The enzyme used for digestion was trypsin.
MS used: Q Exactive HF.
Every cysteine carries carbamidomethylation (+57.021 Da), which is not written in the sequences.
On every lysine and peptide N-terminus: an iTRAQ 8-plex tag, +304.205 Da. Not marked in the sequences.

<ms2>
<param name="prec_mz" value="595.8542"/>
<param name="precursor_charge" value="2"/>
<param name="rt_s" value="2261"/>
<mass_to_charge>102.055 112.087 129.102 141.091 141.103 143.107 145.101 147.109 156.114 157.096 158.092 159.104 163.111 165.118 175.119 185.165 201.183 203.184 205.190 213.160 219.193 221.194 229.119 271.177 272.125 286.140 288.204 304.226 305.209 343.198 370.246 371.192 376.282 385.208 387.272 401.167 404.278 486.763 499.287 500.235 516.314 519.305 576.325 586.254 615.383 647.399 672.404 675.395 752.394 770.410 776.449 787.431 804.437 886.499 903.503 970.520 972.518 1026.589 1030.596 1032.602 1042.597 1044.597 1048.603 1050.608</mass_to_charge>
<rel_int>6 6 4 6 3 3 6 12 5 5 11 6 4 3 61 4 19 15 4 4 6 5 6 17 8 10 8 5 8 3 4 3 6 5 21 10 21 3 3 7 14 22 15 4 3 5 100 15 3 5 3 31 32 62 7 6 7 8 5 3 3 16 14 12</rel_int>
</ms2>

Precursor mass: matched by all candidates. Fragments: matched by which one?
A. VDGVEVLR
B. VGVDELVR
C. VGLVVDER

Option A, VDGVEVLR.

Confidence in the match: 0.99
Annotation:
- y6, 672.404
- y1, 175.119
- b5, 804.437
- y7, 787.431
- b2, 519.305
- y3, 387.272
- b1, 404.278
- y2-NH3, 271.177
- b4, 675.395
- b3, 576.325
- y4, 516.314
- y1-NH3, 158.092
- internal GVE, 286.140
- internal DGVE, 401.167
- internal DGV, 272.125
- y2, 288.204
- b6, 903.503
- immonium E, 102.055
- internal VE, 229.119
- immonium R-NH3, 112.087
- a1, 376.282
- y7-H2O 2+, 385.208
- internal GV, 157.096
- a4, 647.399
- y7-NH3, 770.410
- y3-NH3, 370.246
- internal GV-CO, 129.102
- internal VL, 213.160
- internal VL-CO, 185.165
- y5, 615.383
- a5, 776.449
- y4-NH3, 499.287